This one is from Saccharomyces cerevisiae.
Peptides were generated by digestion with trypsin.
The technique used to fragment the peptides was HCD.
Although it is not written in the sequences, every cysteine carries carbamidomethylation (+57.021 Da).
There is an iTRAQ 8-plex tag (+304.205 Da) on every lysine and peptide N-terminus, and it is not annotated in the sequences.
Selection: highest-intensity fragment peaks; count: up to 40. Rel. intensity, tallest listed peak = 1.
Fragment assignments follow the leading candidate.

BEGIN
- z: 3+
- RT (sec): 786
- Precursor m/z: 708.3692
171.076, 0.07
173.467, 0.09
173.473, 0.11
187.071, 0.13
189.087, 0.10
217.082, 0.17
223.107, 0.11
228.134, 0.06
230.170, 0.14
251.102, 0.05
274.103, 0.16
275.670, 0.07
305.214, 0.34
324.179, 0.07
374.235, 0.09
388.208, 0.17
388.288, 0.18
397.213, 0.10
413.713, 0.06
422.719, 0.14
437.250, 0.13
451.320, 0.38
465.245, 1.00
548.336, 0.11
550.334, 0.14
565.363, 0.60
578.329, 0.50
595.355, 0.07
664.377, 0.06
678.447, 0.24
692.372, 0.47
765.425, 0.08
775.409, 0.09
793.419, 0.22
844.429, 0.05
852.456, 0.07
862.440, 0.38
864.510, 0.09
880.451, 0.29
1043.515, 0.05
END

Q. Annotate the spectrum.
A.
- y1+ +K, 451.32
- y2+ +N, 565.36
- y3+ +L, 678.45
- y5+ +GE, 864.51
- b1+ +C, 465.25
- b2+ +I, 578.33
- b3+ +N, 692.37
- b4+ +T, 793.42
- b5+ +S, 880.45
- b6+ +Y, 1043.52
- y2-NH3+, 548.34
- b4-H2O+, 775.41
- b5-H2O+, 862.44
- a1+, 437.25
- a2+, 550.33
- a3+, 664.38
- a4+, 765.43
- a5+, 852.46
- internal-TS-H2O, 171.08
- internal-EG, 187.07
- internal-TS, 189.09
- internal-SE, 217.08
- internal-SY-CO, 223.11
- internal-IN, 228.13
- internal-SY, 251.10
- internal-SEG, 274.10
- intact tag, 305.21

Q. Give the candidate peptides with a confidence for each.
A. CINTSYSEGELNK, 99%

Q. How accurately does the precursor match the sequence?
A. Since the calculated m/z is 708.3681, the error works out to +1.5 ppm.

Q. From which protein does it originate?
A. Mitochondrial import inner membrane translocase subunit TIM10 (TIM10, P87108), residues 44 to 56.

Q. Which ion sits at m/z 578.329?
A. You are looking at b2+ at m/z 578.329, which corresponds to the first 2 residues (CI), charge 1+.